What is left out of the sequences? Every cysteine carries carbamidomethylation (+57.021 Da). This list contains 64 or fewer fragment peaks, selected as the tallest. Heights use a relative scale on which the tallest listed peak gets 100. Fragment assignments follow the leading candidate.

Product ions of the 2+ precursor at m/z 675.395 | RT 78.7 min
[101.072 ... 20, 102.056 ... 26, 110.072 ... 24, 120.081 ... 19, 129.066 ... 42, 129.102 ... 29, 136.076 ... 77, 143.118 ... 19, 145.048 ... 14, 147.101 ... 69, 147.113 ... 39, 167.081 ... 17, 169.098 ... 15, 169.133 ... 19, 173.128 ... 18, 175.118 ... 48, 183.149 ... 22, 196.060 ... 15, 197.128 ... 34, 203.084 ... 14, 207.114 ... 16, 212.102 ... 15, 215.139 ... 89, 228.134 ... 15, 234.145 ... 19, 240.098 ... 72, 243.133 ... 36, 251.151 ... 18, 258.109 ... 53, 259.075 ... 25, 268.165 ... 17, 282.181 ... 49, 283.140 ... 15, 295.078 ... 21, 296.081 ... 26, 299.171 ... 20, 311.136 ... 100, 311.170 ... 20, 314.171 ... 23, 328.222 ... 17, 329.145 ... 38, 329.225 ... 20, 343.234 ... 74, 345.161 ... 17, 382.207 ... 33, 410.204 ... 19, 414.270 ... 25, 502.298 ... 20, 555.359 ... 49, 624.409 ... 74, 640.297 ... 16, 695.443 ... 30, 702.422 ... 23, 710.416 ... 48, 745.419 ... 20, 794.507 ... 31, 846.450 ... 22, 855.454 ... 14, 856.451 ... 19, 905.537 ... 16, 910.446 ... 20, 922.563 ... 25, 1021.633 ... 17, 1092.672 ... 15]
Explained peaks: 101.072 (immonium Q); 102.056 (a1+); 129.102 (y1-H2O+); 147.113 (y1+); 240.098 (b2-H2O+); 258.109 (b2+); 268.165 (int VAP); 282.181 (int APL); 299.171 (int QAV); 311.136 (b3-H2O+); 329.145 (b3+); 343.234 (y3+); 410.204 (b4-H2O+); 414.270 (y4+); 624.409 (y6+); 695.443 (y7+); 794.507 (y8+); 905.537 (y9-NH3+); 922.563 (y9+); 1021.633 (y10+); 1092.672 (y11+)
Proposed peptide: EQAVQVAPLAPVK [very high]
Modified residues: none
Elemental formula: C61H104N16O18
Monoisotopic mass: 1348.7715 Da
Intensity explained: 41%
Species: Chlamydomonas reinhardtii
Order not shown by the fragments: E1-Q2, P8-L9, P11-V12

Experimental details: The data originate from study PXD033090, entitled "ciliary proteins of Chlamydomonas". Sample: Chlamydomonas reinhardtii. Sample details: strain: 21gr (CC-1690, mt+); genotype: wild type; material: cilia. The proteins underwent trypsin digestion. Measured on Q Exactive HF (HCD).